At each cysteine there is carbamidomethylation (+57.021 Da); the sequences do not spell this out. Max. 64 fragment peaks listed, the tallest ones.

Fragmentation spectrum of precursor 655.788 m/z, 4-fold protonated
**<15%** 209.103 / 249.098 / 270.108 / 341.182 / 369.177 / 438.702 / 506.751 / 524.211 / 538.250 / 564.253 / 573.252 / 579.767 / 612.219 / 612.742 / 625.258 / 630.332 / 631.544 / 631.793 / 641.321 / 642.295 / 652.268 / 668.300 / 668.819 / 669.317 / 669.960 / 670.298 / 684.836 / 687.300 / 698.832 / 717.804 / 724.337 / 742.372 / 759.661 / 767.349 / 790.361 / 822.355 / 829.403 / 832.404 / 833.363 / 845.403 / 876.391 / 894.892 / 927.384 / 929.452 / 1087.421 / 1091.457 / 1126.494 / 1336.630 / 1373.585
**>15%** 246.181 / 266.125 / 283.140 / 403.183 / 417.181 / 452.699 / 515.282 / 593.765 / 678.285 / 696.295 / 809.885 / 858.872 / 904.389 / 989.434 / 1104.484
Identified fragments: y2 = 246.18, y5 = 515.28, y9 = 927.38, y10 = 1087.42, y11^2+ = 612.74, y13^2+ = 717.80, y16^2+ = 858.87, b2 = 266.13, b4 = 524.21, b5 = 625.26, b6 = 696.30, b7 = 833.36, b7^2+ = 417.18, b8 = 904.39, b8^2+ = 452.70, b11^2+ = 593.77, b12^2+ = 642.30, b13^2+ = 698.83, y7-H3PO4 = 641.32, y8-H3PO4 = 742.37, y9-H3PO4 = 829.40, y10-H3PO4 = 989.43, y11-H3PO4 = 1126.49, y13-H3PO4 = 1336.63, y13-H3PO4^2+ = 668.82, y16-H3PO4^2+ = 809.89, y17-H3PO4^2+ = 845.40, y21-H2O^2+ = 1104.48, b2-NH3 = 249.10, b6-H2O = 678.29, a6 = 668.30, a8 = 876.39, AH internal = 209.10, PGD internal = 270.11, PGQ internal = 283.14, PGDV internal = 369.18, PGQPLH internal = 630.33, y13-H3PO4^2+ isotope = 669.32
Peptide matches:
1. HQEETAHAPGQPLHCSTGS[+79.9663]PGDVK (strong)
2. HQEETAHAPGQPLHCST[+79.9663]GSPGDVK (very weak)
Same sequence; the site is what is uncertain.
Modified residues: phosphorylation on S19
Chemical formula: C105H163N34O41PS
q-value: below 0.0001
Observed mass: 2619.123 Da
Residues whose order the peaks leave open: H1-Q2, P9-Q11, S16-S19, P20-D22, V23-K24

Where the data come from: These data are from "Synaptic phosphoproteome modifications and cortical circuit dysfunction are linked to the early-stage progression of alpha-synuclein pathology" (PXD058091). Sample source (organism): Mus musculus. The sample: strain: C57; material: sensorimotor cortex homogenate; treatment: alpha-synuclein preformed fibrils; time: 3 months post-injection; extract: phosphopeptide enrichment (PolyMAC). The sample was digested using trypsin. Mass spectrometer: Orbitrap Fusion Lumos. Fragmentation method: HCD.